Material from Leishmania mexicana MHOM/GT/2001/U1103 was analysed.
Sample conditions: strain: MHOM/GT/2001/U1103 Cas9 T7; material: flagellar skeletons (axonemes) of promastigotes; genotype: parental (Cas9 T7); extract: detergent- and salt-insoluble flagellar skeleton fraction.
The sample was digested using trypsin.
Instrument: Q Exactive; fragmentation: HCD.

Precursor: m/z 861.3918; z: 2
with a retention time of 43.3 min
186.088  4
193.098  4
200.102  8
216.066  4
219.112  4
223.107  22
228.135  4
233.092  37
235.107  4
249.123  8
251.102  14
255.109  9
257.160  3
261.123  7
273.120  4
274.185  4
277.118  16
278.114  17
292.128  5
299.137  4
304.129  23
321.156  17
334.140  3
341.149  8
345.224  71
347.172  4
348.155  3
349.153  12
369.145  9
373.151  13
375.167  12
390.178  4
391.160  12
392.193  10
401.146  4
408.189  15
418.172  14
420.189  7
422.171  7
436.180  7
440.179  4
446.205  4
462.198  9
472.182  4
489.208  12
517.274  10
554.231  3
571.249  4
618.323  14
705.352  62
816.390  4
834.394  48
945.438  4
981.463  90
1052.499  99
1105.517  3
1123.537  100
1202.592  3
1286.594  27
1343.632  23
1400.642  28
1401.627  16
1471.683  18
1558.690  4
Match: YSAGGYAAFESTGDAVR [99%]
Matched intensity: 79%
Bonds covered: 13 of 16
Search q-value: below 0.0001
From protein: D-lactate dehydrogenase (cytochrome) (LMXM_27_2020, E9AZA6)
Position in protein: 237-253
Organism: Leishmania mexicana
Order not fixed by the main ion series: Y1-S2, G13-D14, V16-R17
Annotation:
186.088  4 <internal AGG>
193.098  4 <unknown>
200.102  8 <unknown>
216.066  4 <unknown>
219.112  4 <internal AF>
223.107  22 <a2>
228.135  4 <unknown>
233.092  37 <b2-H2O>
235.107  4 <internal YA>
249.123  8 <internal FE-CO>
251.102  14 <b2>
255.109  9 <unknown>
257.160  3 <y2-NH3>
261.123  7 <unknown>
273.120  4 <internal SAGG>
274.185  4 <y2>
277.118  16 <internal FE>
278.114  17 <internal GGY>
292.128  5 <internal GYA>
299.137  4 <unknown>
304.129  23 <b3-H2O>
321.156  17 <unknown>
334.140  3 <unknown>
341.149  8 <unknown>
345.224  71 <y3>
347.172  4 <unknown>
348.155  3 <internal AFE>
349.153  12 <internal AGGY>
369.145  9 <unknown>
373.151  13 <unknown>
375.167  12 <unknown>
390.178  4 <unknown>
391.160  12 <unknown>
392.193  10 <unknown>
401.146  4 <unknown>
408.189  15 <a5>
418.172  14 <b5-H2O>
420.189  7 <unknown>
422.171  7 <unknown>
436.180  7 <b5>
440.179  4 <unknown>
446.205  4 <unknown>
462.198  9 <unknown>
472.182  4 <unknown>
489.208  12 <unknown>
517.274  10 <y5>
554.231  3 <unknown>
571.249  4 <unknown>
618.323  14 <y6>
705.352  62 <y7>
816.390  4 <y8-H2O>
834.394  48 <y8>
945.438  4 <unknown>
981.463  90 <y9>
1052.499  99 <y10>
1105.517  3 <y11-H2O>
1123.537  100 <y11>
1202.592  3 <unknown>
1286.594  27 <y12>
1343.632  23 <y13>
1400.642  28 <y14>
1401.627  16 <unknown>
1471.683  18 <y15>
1558.690  4 <unknown>